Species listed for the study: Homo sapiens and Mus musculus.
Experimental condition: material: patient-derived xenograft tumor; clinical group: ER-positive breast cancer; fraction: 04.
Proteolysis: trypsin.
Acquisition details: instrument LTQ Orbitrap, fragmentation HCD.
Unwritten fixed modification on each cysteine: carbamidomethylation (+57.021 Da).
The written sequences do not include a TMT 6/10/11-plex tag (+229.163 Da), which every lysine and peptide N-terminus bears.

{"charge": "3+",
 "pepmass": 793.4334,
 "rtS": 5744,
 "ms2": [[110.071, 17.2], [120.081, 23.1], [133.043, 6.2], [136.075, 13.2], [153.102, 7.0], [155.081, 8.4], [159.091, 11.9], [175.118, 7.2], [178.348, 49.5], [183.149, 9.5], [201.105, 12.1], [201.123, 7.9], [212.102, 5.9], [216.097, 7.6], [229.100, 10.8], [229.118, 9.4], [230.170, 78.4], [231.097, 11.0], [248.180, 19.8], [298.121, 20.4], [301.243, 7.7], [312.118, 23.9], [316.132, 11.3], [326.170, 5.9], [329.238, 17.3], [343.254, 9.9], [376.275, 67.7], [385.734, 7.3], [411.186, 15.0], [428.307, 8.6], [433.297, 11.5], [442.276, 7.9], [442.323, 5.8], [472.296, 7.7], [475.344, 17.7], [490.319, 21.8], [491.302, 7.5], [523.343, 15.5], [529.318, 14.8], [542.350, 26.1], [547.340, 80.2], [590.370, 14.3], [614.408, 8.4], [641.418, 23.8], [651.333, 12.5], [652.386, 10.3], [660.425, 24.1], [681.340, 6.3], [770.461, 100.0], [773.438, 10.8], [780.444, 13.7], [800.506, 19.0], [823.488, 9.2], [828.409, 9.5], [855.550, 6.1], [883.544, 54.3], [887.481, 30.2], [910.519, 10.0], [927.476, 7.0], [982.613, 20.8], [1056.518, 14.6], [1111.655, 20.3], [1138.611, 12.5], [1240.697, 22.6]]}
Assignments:
376.275,y1
433.297,y2
490.319,y3
547.340,y4
660.425,y5
823.488,y6
910.519,y7
1138.611,y9
329.238,b1
428.307,b2
542.350,b3
641.418,b4
770.461,b5
883.544,b6
982.613,b7
1111.655,b8
1240.697,b9
301.243,a1
855.550,a6
201.105,int(PM-28)
201.123,int(VE-28)
229.100,int(PM)
229.118,int(VE)
298.121,int(PMS-18)
316.132,int(PMS)
136.075,immonium Y
230.170,tag ion
Call: VVNVEIVEEPMSYIGGGK
Reliability: 90%
Calculated mass: 2377.2969 Da; Precursor mass error: -7.8 ppm; Explained intensity: 60%; Cleavages seen: 16 of 17; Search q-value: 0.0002; Protein match: Synemin (Synm, Q70IV5); Residues: 745-762; Organism: Mus musculus; Neutral mass: 2377.278 Da